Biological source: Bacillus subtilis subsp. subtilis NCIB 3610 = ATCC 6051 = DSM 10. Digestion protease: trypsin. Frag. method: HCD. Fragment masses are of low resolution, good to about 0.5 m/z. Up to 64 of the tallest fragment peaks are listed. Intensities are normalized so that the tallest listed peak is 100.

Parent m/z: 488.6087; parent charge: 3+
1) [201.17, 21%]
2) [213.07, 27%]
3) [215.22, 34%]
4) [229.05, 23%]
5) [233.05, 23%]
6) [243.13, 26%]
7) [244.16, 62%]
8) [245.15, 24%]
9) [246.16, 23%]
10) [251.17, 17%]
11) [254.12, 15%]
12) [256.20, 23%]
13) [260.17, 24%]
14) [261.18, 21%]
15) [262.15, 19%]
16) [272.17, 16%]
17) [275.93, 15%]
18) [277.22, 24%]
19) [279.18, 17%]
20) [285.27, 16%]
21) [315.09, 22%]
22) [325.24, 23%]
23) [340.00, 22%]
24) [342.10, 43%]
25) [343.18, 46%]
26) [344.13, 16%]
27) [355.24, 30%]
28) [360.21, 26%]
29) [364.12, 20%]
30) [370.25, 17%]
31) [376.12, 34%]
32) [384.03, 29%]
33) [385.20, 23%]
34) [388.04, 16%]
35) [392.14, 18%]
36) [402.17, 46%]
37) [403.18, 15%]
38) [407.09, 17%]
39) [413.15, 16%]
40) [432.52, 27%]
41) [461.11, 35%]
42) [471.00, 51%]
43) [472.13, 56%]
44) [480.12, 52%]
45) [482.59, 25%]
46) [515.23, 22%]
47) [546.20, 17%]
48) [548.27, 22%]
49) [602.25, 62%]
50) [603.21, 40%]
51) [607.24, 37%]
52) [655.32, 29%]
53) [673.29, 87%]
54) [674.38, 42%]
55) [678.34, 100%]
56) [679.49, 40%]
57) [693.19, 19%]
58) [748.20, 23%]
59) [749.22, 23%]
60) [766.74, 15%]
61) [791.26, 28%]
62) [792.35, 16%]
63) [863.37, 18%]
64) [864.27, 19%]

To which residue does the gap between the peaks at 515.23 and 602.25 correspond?
They sit 87.02 apart, and that matches serine (S) (residue mass 87.03).

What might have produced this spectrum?
KDYEAALASLAALK
Assignment confidence: secure

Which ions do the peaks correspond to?
b_2 at 244.16; y_2 at 260.17; y_4 at 402.17; y_4 iso1 at 403.18; b_3 at 407.09; precursor-H2O 3+ at 482.59; y_5 at 515.23; y_6 at 602.25; b_5 at 607.24; y_7 at 673.29; y_7 iso1 at 674.38; b_6 at 678.34; b_6 iso1 at 679.49; b_7 at 791.26; b_7 iso1 at 792.35

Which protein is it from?
Glycine--tRNA ligase beta subunit (glyS, P54381), residues 620 to 633.

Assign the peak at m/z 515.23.
The ion observed at m/z 515.23 is y_5. It represents the last 5 residues (LAALK), charge 1+.